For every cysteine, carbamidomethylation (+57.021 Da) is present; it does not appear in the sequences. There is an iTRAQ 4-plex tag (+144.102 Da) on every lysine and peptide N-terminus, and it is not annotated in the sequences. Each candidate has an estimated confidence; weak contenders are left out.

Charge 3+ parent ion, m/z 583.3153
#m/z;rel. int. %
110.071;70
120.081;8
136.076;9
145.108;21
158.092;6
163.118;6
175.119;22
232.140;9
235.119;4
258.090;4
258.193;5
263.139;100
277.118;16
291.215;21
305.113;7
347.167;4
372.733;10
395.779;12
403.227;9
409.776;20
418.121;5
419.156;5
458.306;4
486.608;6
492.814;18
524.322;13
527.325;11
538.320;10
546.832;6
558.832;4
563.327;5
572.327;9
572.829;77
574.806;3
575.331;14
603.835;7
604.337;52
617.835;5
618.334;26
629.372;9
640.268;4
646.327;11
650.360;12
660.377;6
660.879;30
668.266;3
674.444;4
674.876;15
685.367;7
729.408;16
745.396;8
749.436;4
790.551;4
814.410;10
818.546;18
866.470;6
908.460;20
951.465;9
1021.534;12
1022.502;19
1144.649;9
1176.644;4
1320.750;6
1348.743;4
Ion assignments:
| m/z | ion |
|---|---|
| 110.071 | immonium H |
| 120.081 | immonium F |
| 145.108 | whole tag |
| 263.139 | y2 |
| 409.776 | b3++ |
| 418.121 | int PCC |
| 458.306 | b4++ |
| 538.320 | b5++ |
| 618.334 | b6++ |
| 668.266 | int PCCLH |
| 674.876 | b7++ |
| 790.551 | a3 |
| 818.546 | b3 |
| 1320.750 | a7 |
| 1348.743 | b7 |
Candidate sequences:
* KKEPCCLHPF | 99%
Modifications: only the fixed ones; Elemental formula: C70[13C]9H126N19[15N]3O18S2; Matched intensity: 35%; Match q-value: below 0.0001; From protein: Sperm-associated antigen 11B (Spag11b, Q3UW43); Species: Mus musculus; Order taken from the database: K1-E3, P9-F10

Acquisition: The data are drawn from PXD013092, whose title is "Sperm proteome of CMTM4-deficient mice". Species: Mus musculus. Recorded for this sample: material: sperm; itraq mix: Cmtm4 knockout and wild type. enzyme=trypsin. The measurements were made on Q Exactive.